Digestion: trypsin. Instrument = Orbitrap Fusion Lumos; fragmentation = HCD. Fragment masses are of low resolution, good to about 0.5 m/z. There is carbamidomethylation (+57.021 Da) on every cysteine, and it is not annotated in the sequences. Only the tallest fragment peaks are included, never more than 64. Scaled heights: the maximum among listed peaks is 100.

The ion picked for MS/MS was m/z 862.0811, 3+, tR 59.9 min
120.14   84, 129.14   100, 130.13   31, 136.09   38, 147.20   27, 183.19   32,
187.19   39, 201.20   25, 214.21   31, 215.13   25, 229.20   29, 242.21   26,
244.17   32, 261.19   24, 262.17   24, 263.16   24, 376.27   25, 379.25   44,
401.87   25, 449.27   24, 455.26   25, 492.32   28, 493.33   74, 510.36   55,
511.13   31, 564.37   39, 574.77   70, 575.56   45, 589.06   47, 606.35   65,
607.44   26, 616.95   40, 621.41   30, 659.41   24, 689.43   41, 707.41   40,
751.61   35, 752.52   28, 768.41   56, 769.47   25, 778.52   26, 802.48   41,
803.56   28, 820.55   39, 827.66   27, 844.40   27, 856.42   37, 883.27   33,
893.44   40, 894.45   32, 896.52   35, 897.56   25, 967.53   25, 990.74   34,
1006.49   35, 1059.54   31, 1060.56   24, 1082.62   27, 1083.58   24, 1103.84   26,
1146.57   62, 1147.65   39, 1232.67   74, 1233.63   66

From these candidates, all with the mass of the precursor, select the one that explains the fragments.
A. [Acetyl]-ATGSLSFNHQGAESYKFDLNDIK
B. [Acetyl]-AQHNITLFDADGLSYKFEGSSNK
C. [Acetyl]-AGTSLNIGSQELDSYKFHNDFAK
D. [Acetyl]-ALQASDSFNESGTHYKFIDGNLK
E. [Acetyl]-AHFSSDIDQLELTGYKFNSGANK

[Acetyl]-AQHNITLFDADGLSYKFEGSSNK, labeled B. Matches among the b and y ions: 7 for A, 20 for B, 3 for C, 4 for D and 4 for E.

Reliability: 99%
Peak assignments: 147.20 (y1), 261.19 (y2), 492.32 (y5), 621.41 (y6), 768.41 (y7), 896.52 (y8), 1059.54 (y9), 1146.57 (y10), 883.27 (y16^2+), 589.06 (y16^3+), 1103.84 (y20^2+), 242.21 (b2), 379.25 (b3), 493.33 (b4), 606.35 (b5), 707.41 (b6), 820.55 (b7), 967.53 (b8), 1082.62 (b9), 129.14 (y1-H2O), 689.43 (b6-H2O), 802.48 (b7-H2O), 214.21 (a2), 856.42 (precursor-H2O^3+), 120.14 (imm(F)), 136.09 (imm(Y)), 607.44 (b5 isotope), 769.47 (y7 isotope), 897.56 (y8 isotope), 1060.56 (y9 isotope), 1083.58 (b9 isotope), 1147.65 (y10 isotope)